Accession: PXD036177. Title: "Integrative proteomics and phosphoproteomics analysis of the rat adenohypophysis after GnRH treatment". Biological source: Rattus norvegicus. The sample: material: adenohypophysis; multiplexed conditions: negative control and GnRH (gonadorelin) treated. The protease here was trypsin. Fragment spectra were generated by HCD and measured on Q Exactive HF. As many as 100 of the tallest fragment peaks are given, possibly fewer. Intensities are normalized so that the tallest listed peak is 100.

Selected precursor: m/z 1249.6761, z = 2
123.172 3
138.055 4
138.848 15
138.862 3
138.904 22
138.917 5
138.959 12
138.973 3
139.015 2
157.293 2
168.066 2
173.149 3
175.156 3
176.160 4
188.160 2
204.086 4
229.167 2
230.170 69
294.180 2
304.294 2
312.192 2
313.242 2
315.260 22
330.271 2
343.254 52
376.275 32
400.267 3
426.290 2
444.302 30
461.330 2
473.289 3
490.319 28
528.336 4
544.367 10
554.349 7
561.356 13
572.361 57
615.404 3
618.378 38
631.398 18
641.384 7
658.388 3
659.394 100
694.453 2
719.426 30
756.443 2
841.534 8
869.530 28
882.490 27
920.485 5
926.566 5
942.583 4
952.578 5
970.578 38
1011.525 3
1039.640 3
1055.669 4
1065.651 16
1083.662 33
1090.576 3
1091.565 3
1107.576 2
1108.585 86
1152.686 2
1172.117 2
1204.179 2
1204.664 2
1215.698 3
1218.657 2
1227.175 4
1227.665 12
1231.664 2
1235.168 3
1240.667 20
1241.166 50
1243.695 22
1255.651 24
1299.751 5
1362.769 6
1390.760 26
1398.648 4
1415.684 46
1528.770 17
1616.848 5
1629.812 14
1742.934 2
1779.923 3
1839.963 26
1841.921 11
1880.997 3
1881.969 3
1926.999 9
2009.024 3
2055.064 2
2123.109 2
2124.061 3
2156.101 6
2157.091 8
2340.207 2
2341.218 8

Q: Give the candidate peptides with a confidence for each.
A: [+229.1629]-ITQSPLTIC[+57.0215]FPEYTGANK[+229.1629]
How sure: confident, 99%

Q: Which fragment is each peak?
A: [(376.275, "y1+"), (490.319, "y2+"), (561.356, "y3+"), (618.378, "y4+"), (719.426, "y5+"), (882.490, "y6+"), (1011.525, "y7+"), (1108.585, "y8+"), (1255.651, "y9+"), (1415.684, "y10+"), (1528.770, "y11+"), (1629.812, "y12+"), (1839.963, "y14+"), (920.485, "y14++"), (1926.999, "y15+"), (2156.101, "y17+"), (343.254, "b1+"), (444.302, "b2+"), (572.361, "b3+"), (659.394, "b4+"), (756.443, "b5+"), (869.530, "b6+"), (970.578, "b7+"), (1083.662, "b8+"), (1243.695, "b9+"), (1390.760, "b10+"), (1616.848, "b12+"), (1779.923, "b13+"), (2009.024, "b16+"), (473.289, "y2-NH3+"), (1090.576, "y8-H2O+"), (1091.565, "y8-NH3+"), (1398.648, "y10-NH3+"), (426.290, "b2-H2O+"), (554.349, "b3-H2O+"), (641.384, "b4-H2O+"), (1065.651, "b8-H2O+"), (315.260, "a1+"), (544.367, "a3+"), (631.398, "a4+"), (841.534, "a6+"), (942.583, "a7+"), (1055.669, "a8+"), (1215.698, "a9+"), (1362.769, "a10+"), (1240.667, "p-H2O++"), (1241.166, "p-NH3++"), (294.180, "PLT-H2O internal"), (312.192, "PLT internal"), (230.170, "tag ion"), (2157.091, "y17+ M+1")]

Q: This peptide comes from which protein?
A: Guanine nucleotide-binding protein G(i) subunit alpha-2 (Gnai2, P04897), residues 279 to 296 (other genes whose proteins hold it: 1).

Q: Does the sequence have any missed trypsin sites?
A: Missed sites: 0.

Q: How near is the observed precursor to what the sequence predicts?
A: The deviation from the calculated m/z of 1249.6719 is +3.4 ppm.